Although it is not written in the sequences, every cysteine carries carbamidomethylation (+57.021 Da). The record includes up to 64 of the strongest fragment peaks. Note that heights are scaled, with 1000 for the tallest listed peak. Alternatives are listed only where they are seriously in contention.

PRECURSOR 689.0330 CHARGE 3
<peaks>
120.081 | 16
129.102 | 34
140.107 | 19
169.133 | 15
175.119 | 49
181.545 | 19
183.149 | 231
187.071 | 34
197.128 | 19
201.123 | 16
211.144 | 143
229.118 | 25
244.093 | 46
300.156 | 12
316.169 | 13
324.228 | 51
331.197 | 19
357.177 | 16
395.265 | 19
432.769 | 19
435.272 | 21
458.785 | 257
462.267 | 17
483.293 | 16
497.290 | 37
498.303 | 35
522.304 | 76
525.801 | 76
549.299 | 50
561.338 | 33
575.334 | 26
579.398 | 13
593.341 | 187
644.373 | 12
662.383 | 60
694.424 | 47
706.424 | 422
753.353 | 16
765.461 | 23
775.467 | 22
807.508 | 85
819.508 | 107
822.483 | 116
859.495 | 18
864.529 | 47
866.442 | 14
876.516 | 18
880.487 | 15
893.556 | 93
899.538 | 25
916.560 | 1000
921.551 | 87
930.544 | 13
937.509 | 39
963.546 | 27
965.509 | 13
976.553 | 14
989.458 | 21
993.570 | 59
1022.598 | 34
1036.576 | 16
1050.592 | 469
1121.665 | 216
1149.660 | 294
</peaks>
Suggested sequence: MK[Propionyl]QELSSELSTLLSSLSR (very low, 35%); or other (moderate, 65%)
Observed mass: 2064.077 Da
Assigned peaks:
ion	m/z
y_1	175.119
b_2	316.169
y_4	462.267
y_5	549.299
y_6-H2O	644.373
y_6	662.383
y_7	775.467
y_8-NH3	859.495
y_8	876.516
y_9	963.546
b_8	989.458

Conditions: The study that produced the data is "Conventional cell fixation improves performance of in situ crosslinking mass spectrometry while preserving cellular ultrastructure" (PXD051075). Species listed for the study: Escherichia coli and Homo sapiens. Conditions of this sample: strain: A549; material: cells; treatment: 4% formaldehyde fixation; dose: 1 mM labeling reagent; time: 30 min labeling; medium: Ham's F-12K with 10% FBS. Proteins were digested with trypsin. Acquired on Orbitrap Eclipse with HCD.